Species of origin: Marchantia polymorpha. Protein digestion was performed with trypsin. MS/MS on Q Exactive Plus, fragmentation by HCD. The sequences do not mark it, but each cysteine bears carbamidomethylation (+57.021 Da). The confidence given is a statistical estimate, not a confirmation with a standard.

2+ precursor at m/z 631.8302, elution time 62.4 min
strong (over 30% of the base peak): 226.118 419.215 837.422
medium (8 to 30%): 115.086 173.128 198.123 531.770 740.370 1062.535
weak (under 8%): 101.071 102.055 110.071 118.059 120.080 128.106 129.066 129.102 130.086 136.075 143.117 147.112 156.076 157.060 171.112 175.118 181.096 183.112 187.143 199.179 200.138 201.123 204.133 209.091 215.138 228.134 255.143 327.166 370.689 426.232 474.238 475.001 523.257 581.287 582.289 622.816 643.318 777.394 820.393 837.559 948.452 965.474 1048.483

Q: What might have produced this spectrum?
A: VTPQPPYSAFR
Confidence in the match: 99%

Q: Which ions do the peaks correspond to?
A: 101.07 -> Imm-Q, 120.08 -> Imm-F, 136.08 -> Imm-Y, 173.13 -> a2, 175.12 -> y1, 183.11 -> b2-H2O, 198.12 -> internal-PQ-CO, 201.12 -> b2, 226.12 -> internal-PQ, 327.17 -> internal-TPQ, 370.69 -> y6^2, 419.22 -> y7^2, 426.23 -> b4, 474.24 -> y8-H2O^2, 523.26 -> y9-NH3^2, 531.77 -> y9^2, 582.29 -> y10^2, 622.82 -> precursor-H2O^2, 643.32 -> y5, 740.37 -> y6, 820.39 -> y7-NH3, 837.42 -> y7, 948.45 -> y8-NH3, 965.47 -> y8, 1062.54 -> y9